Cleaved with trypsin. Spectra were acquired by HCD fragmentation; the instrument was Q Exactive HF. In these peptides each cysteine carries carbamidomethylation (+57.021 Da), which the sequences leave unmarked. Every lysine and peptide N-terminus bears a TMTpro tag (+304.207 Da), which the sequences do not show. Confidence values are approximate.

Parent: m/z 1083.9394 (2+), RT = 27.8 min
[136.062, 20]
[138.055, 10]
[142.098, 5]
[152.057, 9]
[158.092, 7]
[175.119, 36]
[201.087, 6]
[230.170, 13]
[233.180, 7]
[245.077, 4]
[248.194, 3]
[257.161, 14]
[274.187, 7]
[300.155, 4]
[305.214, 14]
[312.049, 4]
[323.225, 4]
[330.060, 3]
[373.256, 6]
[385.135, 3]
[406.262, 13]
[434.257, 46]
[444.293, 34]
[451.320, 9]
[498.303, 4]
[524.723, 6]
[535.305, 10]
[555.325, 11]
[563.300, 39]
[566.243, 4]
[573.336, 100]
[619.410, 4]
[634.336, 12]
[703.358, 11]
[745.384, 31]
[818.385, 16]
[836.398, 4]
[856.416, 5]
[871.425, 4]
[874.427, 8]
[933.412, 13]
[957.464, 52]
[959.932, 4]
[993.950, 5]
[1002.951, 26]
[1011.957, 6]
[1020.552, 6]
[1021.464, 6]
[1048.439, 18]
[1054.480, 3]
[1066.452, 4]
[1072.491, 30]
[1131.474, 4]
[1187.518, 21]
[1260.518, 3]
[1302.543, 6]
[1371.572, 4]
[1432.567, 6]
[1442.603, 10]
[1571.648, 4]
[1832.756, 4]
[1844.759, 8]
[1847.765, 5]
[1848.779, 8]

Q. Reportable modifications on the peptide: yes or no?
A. Yes, it is modified: phosphorylation on S4 and oxidation on M8.

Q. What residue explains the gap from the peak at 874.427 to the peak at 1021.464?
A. The spacing comes out at 147.037. That corresponds to methionine (M) with oxidation, residue mass 147.035.

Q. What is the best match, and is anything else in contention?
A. EEAS[+79.9663]DDDM[+15.9949]EGDEAVVR, confident

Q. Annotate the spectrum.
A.
158.092 → y1-NH3
175.119 → y1
201.087 → internal EA
245.077 → internal DE
257.161 → y2-NH3
274.187 → y2
300.155 → internal EAV
305.214 → tag ion
373.256 → y3
406.262 → a1
434.257 → b1
444.293 → y4
535.305 → a2
555.325 → y5-H2O
563.300 → b2
573.336 → y5
634.336 → b3
703.358 → b4-H3PO4
745.384 → y7
818.385 → b5-H3PO4
856.416 → y8-H2O
874.427 → y8
933.412 → b6-H3PO4
957.464 → y9-CH4SO
1021.464 → y9
1048.439 → b7-H3PO4
1072.491 → y10-CH4SO
1187.518 → y11-CH4SO
1302.543 → y12-CH4SO